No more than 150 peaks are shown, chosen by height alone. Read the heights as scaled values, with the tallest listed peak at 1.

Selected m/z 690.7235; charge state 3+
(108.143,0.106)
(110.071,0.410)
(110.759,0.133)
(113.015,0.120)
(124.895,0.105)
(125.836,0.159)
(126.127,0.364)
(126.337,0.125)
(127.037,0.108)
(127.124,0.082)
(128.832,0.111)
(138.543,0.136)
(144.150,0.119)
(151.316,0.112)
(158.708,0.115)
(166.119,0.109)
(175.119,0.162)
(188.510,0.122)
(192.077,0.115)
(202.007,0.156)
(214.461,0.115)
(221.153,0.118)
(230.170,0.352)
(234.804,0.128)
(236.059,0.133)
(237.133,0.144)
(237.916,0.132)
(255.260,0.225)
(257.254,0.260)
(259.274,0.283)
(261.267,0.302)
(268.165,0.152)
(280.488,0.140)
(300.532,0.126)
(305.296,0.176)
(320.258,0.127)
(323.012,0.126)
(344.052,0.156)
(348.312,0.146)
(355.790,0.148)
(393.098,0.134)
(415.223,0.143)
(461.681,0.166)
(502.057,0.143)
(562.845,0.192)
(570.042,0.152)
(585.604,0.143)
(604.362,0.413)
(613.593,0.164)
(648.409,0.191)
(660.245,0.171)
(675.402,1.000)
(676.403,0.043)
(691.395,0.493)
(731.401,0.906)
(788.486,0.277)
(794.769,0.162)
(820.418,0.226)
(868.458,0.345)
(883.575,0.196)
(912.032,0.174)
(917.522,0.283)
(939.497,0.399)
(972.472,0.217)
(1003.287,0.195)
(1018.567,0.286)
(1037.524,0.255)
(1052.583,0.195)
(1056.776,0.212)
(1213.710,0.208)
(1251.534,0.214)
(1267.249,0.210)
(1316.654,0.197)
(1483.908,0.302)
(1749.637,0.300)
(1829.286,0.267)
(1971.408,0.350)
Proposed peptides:
1. (+229.16)-VFQAIETLAHVESQLR | 99%
Formula: C90[13C]4H153N24[15N]O27 | Calculated monoisotopic mass: 2069.1472 Da | Mass error: +0.7 ppm | Intensity explained: 34% | Backbone bonds with an ion: 9 of 15 | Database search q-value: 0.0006 | Source protein: G8 domain-containing protein (MGAL_10B015038, A0A8B6BGH7) | Position in protein: 237-252 | Species: Mytilus galloprovincialis | Order not fixed by the main ion series: V1-Q3, V11-L15
Fragment ions:
175.119	y1
731.401	y6
868.458	y7
939.497	y8
1052.583	y9
604.362	b3
675.402	b4
788.486	b5
917.522	b6
1018.567	b7
110.071	imm(H)
230.170	cleaved tag
126.127	reporter
127.124	reporter
676.403	b4 iso1

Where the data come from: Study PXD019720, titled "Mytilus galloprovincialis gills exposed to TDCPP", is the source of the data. Material from Mytilus galloprovincialis was analysed. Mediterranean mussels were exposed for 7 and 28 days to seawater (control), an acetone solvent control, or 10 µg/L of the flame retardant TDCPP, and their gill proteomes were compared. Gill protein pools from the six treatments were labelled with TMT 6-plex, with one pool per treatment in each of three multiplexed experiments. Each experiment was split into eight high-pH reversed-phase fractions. Conditions of this sample: run type: fraction series; material: gills; mixed conditions: control, solvent control (acetone) and TDCPP 10 µg/L at 7 and 28 days; extract: high pH reversed-phase peptide fraction; fraction: fraction 7. The protease used was trypsin. Data were collected on LTQ Orbitrap Elite.